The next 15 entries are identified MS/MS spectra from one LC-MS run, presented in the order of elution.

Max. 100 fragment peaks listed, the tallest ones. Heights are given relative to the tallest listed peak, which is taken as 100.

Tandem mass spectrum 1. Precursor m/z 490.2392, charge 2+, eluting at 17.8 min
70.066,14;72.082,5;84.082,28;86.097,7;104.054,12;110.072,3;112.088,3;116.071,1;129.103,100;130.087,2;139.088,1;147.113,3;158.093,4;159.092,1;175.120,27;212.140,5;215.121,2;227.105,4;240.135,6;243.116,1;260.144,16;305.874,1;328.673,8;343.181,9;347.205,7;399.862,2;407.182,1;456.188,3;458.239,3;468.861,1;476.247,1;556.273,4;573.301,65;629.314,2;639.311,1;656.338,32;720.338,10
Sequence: MKM[Oxidation]PETAR (confident)
Mods: oxidation on M3 | Theoretical neutral mass: 978.4627 Da | Share of listed intensity explained: 61% | Observed mass: 978.464 Da
Matched peaks: 573.301 y5 | 656.338 y6-CH4SO | 84.082 imm(K-NH3) | 175.120 y1 | 260.144 b2 | 70.066 imm(P) | 104.054 imm(M) | 720.338 y6 | 343.181 b3-CH4SO | 347.205 y3 | 556.273 y5-NH3 | 158.093 y1-NH3 | 227.105 int. PE | 112.088 imm(R-NH3) | 458.239 y4-H2O | 476.247 y4 | 243.116 b2-NH3 | 407.182 b3

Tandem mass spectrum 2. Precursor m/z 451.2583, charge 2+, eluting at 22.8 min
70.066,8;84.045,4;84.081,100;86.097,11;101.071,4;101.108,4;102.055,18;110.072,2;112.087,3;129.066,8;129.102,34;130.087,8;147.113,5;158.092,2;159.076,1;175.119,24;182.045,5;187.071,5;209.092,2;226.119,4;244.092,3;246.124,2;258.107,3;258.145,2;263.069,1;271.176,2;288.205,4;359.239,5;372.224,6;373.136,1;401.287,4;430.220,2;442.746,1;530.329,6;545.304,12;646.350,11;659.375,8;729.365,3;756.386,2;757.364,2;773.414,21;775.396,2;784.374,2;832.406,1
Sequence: KNEELIR (confident)
Mods: none | Theoretical neutral mass: 900.5029 Da | Share of listed intensity explained: 61% | Observed mass: 900.502 Da
Matched peaks: 84.081 imm(K-NH3) | 175.119 y1 | 773.414 y6 | 102.055 imm(E) | 86.097 imm(L/I) | 659.375 y5 | 530.329 y4 | 226.119 b2-NH3 | 101.108 a1 | 84.045 imm(E-H2O) | 288.205 y2 | 401.287 y3 | 112.087 imm(R-NH3) | 271.176 y2-NH3 | 158.092 y1-NH3 | 756.386 y6-NH3 | 373.136 int. NEE | 442.746 precursor-NH3++

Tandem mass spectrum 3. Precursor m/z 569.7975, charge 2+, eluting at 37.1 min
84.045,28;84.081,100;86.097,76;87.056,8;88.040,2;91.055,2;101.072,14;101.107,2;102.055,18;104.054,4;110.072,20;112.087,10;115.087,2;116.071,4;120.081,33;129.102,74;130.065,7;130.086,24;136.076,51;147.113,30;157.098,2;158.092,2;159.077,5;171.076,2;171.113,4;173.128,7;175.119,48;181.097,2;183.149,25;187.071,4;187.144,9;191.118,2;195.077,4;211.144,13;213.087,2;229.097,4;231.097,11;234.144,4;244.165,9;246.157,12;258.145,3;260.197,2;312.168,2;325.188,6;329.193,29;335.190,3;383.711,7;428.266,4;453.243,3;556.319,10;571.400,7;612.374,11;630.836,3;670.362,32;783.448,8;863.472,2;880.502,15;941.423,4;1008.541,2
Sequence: EEPLNQVPGR (confident)
Mods: none | Theoretical neutral mass: 1137.5778 Da | Share of listed intensity explained: 40% | Observed mass: 1137.580 Da
Matched peaks: 86.097 imm(L/I) | 175.119 y1 | 670.362 y6 | 329.193 y3 | 84.045 imm(E-H2O) | 102.055 a1 | 880.502 y8 | 101.072 imm(Q) | 231.097 a2 | 112.087 imm(R-NH3) | 556.319 y5 | 87.056 imm(N) | 783.448 y7 | 383.711 y7-NH3++ | 325.188 int. PLN | 428.266 y4 | 453.243 int. PLNQ | 312.168 y3-NH3 | 158.092 y1-NH3 | 863.472 y8-NH3

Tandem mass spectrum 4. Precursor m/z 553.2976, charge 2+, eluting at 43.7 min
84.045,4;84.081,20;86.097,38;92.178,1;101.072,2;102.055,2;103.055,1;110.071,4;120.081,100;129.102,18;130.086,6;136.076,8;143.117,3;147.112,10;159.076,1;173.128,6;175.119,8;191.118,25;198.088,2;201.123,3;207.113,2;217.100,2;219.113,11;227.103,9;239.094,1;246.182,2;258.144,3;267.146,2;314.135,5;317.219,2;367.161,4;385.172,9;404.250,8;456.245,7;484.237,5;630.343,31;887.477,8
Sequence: FASGIPESAVK (confident)
Mods: none | Theoretical neutral mass: 1104.5815 Da | Share of listed intensity explained: 86% | Observed mass: 1104.581 Da
Matched peaks: 120.081 imm(F) | 86.097 imm(L/I) | 630.343 y6 | 191.118 a2 | 84.081 imm(K-NH3) | 129.102 y1-H2O | 219.113 b2 | 147.112 y1 | 385.172 int. PESA | 227.103 int. PE | 887.477 y9 | 404.250 y4 | 130.086 y1-NH3 | 314.135 int. PES | 484.237 int. PESAV | 84.045 imm(E-H2O) | 258.144 y5-H2O++ | 246.182 y2 | 317.219 y3 | 102.055 imm(E) | 267.146 y5++ | 159.076 int. AS

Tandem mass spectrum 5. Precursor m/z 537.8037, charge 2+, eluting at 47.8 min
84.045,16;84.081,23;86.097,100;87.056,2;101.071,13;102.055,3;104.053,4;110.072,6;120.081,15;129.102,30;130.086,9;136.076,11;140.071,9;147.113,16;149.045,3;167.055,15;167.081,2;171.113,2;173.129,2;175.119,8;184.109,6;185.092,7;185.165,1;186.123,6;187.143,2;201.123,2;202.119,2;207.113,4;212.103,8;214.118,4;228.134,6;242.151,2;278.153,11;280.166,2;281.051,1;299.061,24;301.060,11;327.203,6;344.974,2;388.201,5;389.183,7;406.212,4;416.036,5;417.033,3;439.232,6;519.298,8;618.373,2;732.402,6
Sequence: QTINVIQMK (confident)
Mods: none | Theoretical neutral mass: 1073.5903 Da | Share of listed intensity explained: 67% | Observed mass: 1073.593 Da
Matched peaks: 86.097 imm(L/I) | 129.102 y1-H2O | 84.081 imm(K-NH3) | 84.045 imm(Q-NH3) | 147.113 y1 | 101.071 a1 | 278.153 y2 | 130.086 y1-NH3 | 212.103 b2-H2O | 519.298 y4 | 389.183 y3-NH3 | 228.134 int. IN | 732.402 y6 | 327.203 int. INV | 186.123 int. NV-CO | 439.232 b4-H2O | 388.201 y3-H2O | 214.118 int. NV | 104.053 imm(M) | 406.212 y3 | 242.151 int. IQ | 87.056 imm(N) | 202.119 a2 | 618.373 y5

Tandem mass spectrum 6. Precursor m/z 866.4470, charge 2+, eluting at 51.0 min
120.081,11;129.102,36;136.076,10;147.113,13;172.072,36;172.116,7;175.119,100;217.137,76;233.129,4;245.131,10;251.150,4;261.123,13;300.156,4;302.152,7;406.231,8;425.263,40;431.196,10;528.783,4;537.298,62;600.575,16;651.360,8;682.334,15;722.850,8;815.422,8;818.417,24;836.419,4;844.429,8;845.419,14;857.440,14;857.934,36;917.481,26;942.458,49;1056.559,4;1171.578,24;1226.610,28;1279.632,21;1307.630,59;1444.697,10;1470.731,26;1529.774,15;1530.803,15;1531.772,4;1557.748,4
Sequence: MIGEIDRVTYEHLR (confident)
Mods: none | Theoretical neutral mass: 1730.8774 Da | Share of listed intensity explained: 68% | Observed mass: 1730.879 Da
Matched peaks: 175.119 y1 | 217.137 a2 | 537.298 y8++ | 1307.630 b11 | 425.263 y3 | 857.934 precursor-NH3++ | 917.481 y7 | 1470.731 y12-NH3 | 1171.578 y9-NH3 | 818.417 y6 | 1279.632 a11 | 1529.774 a13 | 857.440 precursor-H2O++ | 431.196 b4 | 245.131 b2 | 1444.697 b12 | 136.076 imm(Y) | 722.850 b12++ | 815.422 b7 | 651.360 y10++ | 302.152 b3 | 1056.559 y8-NH3 | 251.150 int. HL | 300.156 int. IGE | 528.783 y8-NH3++ | 1557.748 b13

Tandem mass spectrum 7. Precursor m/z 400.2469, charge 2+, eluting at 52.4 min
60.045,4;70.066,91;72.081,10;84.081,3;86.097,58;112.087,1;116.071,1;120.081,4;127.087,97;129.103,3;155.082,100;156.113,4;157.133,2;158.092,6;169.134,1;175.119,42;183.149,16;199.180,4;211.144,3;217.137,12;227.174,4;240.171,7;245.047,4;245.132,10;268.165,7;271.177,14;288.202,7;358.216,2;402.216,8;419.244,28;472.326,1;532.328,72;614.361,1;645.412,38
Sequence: GPIIMLR (confident)
Mods: none | Theoretical neutral mass: 798.4786 Da | Share of listed intensity explained: 94% | Observed mass: 798.479 Da
Matched peaks: 155.082 b2 | 127.087 a2 | 70.066 imm(P) | 532.328 y4 | 86.097 imm(L/I) | 175.119 y1 | 645.412 y5 | 419.244 y3 | 183.149 int. PI-CO | 271.177 y2-NH3 | 217.137 int. IM-CO | 245.132 int. IM | 402.216 y3-NH3 | 288.202 y2 | 268.165 b3 | 240.171 a3 | 158.092 y1-NH3 | 199.180 int. II-CO | 227.174 int. II | 211.144 int. PI | 358.216 int. IIM | 112.087 imm(R-NH3)

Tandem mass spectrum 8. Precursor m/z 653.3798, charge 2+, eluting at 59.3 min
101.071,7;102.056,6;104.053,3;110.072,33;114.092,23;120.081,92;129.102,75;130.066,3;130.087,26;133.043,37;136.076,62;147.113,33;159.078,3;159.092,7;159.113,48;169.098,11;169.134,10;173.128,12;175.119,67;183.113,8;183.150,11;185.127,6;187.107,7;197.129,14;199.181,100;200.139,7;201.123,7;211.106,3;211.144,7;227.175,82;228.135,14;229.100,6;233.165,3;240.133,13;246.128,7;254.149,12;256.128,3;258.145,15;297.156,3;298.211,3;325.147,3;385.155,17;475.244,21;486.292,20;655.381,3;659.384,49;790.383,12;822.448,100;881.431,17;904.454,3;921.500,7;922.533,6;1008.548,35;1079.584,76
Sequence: ILASVYGSNIIR (confident)
Mods: none | Theoretical neutral mass: 1304.7452 Da | Share of listed intensity explained: 55% | Observed mass: 1304.745 Da
Matched peaks: 199.181 a2 | 822.448 y7 | 227.175 b2 | 1079.584 y10 | 175.119 y1 | 136.076 imm(Y) | 659.384 y6 | 159.113 int. SV-CO | 1008.548 y9 | 258.145 int. ASV | 228.135 int. NI | 240.133 int. ASV-H2O | 169.098 int. SV-H2O | 187.107 int. SV | 200.139 int. NI-CO | 185.127 int. LA | 298.211 b3 | 159.078 int. AS

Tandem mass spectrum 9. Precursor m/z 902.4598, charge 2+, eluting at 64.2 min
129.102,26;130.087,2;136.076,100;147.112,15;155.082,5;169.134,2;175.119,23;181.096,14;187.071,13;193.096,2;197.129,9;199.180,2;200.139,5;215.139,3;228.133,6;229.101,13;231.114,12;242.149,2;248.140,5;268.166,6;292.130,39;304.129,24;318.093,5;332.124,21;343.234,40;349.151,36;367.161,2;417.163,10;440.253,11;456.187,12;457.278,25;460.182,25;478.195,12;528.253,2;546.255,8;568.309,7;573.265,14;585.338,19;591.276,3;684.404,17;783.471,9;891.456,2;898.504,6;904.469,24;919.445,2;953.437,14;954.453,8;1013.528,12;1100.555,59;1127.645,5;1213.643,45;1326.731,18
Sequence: EGYQLLSDDVVQNPVK (confident)
Mods: none | Theoretical neutral mass: 1802.9050 Da | Share of listed intensity explained: 76% | Observed mass: 1802.905 Da
Matched peaks: 136.076 imm(Y) | 1100.555 y10 | 1213.643 y11 | 343.234 y3 | 292.130 int. YQ | 349.151 int. GYQ | 129.102 y1-H2O | 460.182 b4-H2O | 457.278 y4 | 332.124 b3-H2O | 585.338 y5 | 1326.731 y12 | 684.404 y6 | 147.112 y1 | 573.265 b5-H2O | 187.071 b2 | 478.195 b4 | 1013.528 y9 | 440.253 y4-NH3 | 417.163 int. SDDV | 783.471 y7 | 197.129 int. PV | 568.309 y5-NH3 | 228.133 int. VQ | 898.504 y8 | 200.139 int. VQ-CO | 318.093 int. SDD | 591.276 b5 | 242.149 int. QL | 169.134 int. PV-CO | 130.087 y1-NH3

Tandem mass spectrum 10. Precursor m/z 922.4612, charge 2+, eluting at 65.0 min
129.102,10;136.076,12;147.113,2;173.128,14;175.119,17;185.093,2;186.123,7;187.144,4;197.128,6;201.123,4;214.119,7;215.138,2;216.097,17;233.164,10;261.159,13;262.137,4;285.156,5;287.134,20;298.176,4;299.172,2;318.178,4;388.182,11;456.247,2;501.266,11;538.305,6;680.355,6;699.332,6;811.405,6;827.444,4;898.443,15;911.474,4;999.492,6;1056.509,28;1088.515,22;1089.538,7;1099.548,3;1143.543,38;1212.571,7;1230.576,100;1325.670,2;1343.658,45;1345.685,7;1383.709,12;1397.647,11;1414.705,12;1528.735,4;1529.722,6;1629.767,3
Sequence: LTTNALSSGTSSWSYLR (confident)
Mods: none | Theoretical neutral mass: 1842.9112 Da | Share of listed intensity explained: 73% | Observed mass: 1842.908 Da
Matched peaks: 1230.576 y11 | 1343.658 y12 | 1143.543 y10 | 1056.509 y9 | 287.134 int. TNA | 175.119 y1 | 216.097 int. TN | 898.443 y7 | 173.128 int. LS-CO | 1414.705 y13 | 136.076 imm(Y) | 388.182 int. TTNA | 501.266 b5 | 1212.571 y11-H2O | 999.492 y8 | 699.332 y13-NH3++ | 197.128 b2-H2O | 811.405 y6 | 538.305 y4 | 201.123 int. LS | 298.176 b3-H2O | 187.144 a2 | 1528.735 y14 | 1629.767 y15 | 299.172 int. NAL | 215.138 b2

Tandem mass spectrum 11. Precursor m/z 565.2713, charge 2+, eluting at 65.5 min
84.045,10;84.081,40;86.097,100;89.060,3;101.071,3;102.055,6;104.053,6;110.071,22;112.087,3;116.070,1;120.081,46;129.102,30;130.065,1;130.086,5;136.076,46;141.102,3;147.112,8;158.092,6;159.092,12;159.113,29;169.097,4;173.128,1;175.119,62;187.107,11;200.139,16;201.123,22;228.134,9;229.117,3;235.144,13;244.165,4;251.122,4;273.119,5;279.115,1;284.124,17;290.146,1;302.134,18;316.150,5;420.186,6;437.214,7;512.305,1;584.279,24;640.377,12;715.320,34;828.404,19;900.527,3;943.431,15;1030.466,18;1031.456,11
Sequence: VSDIMFFDR (confident)
Mods: none | Theoretical neutral mass: 1128.5274 Da | Share of listed intensity explained: 64% | Observed mass: 1128.528 Da
Matched peaks: 86.097 imm(L/I) | 175.119 y1 | 120.081 imm(F) | 715.320 y5 | 159.113 a2 | 584.279 y4 | 201.123 int. DI-CO | 828.404 y6 | 302.134 b3 | 1030.466 y8 | 284.124 b3-H2O | 943.431 y7 | 187.107 b2 | 437.214 y3 | 104.053 imm(M) | 158.092 y1-NH3 | 420.186 y3-NH3 | 273.119 y2-NH3 | 316.150 int. SDI | 169.097 b2-H2O | 251.122 int. MF-CO | 229.117 int. DI | 112.087 imm(R-NH3) | 279.115 int. MF | 290.146 y2

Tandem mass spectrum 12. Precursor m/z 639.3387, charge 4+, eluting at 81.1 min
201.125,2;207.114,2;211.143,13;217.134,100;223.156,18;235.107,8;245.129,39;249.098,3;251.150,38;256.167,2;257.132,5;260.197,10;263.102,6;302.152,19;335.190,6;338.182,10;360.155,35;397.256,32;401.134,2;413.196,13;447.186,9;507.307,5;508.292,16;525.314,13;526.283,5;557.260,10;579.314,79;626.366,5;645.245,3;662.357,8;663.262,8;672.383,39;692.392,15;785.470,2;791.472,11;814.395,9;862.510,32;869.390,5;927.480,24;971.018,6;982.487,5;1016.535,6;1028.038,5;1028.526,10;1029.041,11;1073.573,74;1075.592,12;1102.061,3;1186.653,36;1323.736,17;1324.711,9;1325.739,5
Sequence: AALPFDSSEISLHLGGSSLFQHLK (probable)
Mods: none | Theoretical neutral mass: 2553.3227 Da | Share of listed intensity explained: 40% | Observed mass: 2553.326 Da
Matched peaks: 1073.573 y10 | 672.383 y5 | 1186.653 y11 | 360.155 int. PFD | 397.256 y3 | 1323.736 y12 | 508.292 y4-NH3 | 525.314 y4 | 413.196 int. FQH | 260.197 y2 | 338.182 int. SLH | 447.186 int. PFDS | 663.262 int. PFDSSE | 662.357 y12++ | 1016.535 y9 | 1028.038 y19++ | 507.307 y4-H2O | 785.470 y6 | 256.167 b3

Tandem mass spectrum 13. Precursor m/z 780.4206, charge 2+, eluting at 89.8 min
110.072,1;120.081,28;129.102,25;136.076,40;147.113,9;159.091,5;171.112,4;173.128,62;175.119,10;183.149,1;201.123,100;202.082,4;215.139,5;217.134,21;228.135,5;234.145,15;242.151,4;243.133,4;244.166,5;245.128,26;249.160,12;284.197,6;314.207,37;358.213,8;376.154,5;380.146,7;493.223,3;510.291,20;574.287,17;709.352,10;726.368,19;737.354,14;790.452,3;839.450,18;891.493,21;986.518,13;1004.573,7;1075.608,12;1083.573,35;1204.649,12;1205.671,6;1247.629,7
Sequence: SLLYPFITDYLSK (confident)
Mods: none | Theoretical neutral mass: 1558.8283 Da | Share of listed intensity explained: 78% | Observed mass: 1558.827 Da
Matched peaks: 201.123 b2 | 173.128 a2 | 136.076 imm(Y) | 314.207 b3 | 1083.573 y9 | 120.081 imm(F) | 245.128 int. PF | 129.102 y1-H2O | 217.134 int. PF-CO | 510.291 y4 | 726.368 y6 | 839.450 y7 | 574.287 int. PFITD | 234.145 y2 | 737.354 int. PFITDY | 986.518 y8 | 147.113 y1 | 358.213 int. PFI | 380.146 int. TDY | 215.139 int. IT

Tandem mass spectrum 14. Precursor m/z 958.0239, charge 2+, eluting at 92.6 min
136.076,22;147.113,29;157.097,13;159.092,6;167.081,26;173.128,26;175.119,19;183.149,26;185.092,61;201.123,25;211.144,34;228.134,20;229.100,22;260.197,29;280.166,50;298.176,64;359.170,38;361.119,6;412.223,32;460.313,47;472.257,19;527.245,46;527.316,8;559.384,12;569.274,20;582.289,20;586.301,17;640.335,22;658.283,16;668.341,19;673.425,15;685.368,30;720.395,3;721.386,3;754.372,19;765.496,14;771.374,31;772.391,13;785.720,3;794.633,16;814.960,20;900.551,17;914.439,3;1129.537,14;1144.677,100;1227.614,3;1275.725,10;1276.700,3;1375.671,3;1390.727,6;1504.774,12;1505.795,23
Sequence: IPSINDMPFNLNVSLLK (confident)
Mods: none | Theoretical neutral mass: 1914.0285 Da | Share of listed intensity explained: 79% | Observed mass: 1914.033 Da
Matched peaks: 1144.677 y10 | 298.176 b3 | 185.092 int. PS | 280.166 b3-H2O | 460.313 y4 | 527.245 int. PSIND | 359.170 int. PFN | 211.144 b2 | 412.223 int. PSIN | 771.374 b7 | 685.368 int. PFNLNV | 260.197 y2 | 147.113 y1 | 173.128 int. SI-CO | 167.081 int. PS-H2O | 183.149 a2 | 201.123 int. SI | 640.335 b6 | 229.100 int. MP | 228.134 int. IN | 472.257 int. PFNL | 900.551 y8 | 586.301 int. PFNLN | 658.283 int. PSINDM | 673.425 y6 | 1129.537 b10 | 157.097 int. PS-CO | 559.384 y5 | 1504.774 y13 | 1275.725 y11 | 1390.727 y12 | 361.119 int. NDM

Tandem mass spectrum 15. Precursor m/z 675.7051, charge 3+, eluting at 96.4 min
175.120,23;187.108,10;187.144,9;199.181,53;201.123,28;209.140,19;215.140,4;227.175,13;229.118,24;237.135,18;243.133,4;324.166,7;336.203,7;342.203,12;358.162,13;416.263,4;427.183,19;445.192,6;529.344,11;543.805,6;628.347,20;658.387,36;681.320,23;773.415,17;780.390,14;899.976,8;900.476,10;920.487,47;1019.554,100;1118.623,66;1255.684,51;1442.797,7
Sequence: ILDLESVHVVFDELIQR (confident)
Mods: none | Theoretical neutral mass: 2024.0942 Da | Share of listed intensity explained: 89% | Observed mass: 2024.093 Da
Matched peaks: 1019.554 y8 | 1118.623 y9 | 199.181 a2 | 1255.684 y10 | 920.487 y7 | 658.387 y5 | 201.123 int. LD-CO | 229.118 int. LD | 175.120 y1 | 628.347 y10++ | 209.140 int. VH-CO | 237.135 int. VH | 773.415 y6 | 358.162 int. DLE | 227.175 b2 | 342.203 b3 | 529.344 y4 | 187.108 int. SV | 900.476 y15++ M+1 | 899.976 y15++ | 324.166 int. SVH | 336.203 int. VHV | 445.192 int. DLES | 215.140 int. LE-CO | 243.133 int. LE | 416.263 y3

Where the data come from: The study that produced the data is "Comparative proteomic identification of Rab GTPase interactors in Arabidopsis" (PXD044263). organism=Arabidopsis thaliana. Sample conditions: strain: Col-0; material: roots; treatment: naphthyl acetic acid; dose: 5 µM; time: 3 days after treatment (17 days growth); medium: 0.3x Murashige and Skoog, 1% sucrose, liquid; extract: anti-GFP co-immunoprecipitation of crosslinked microsomes. Enzyme used for proteolysis: trypsin. Which instrument? Q Exactive.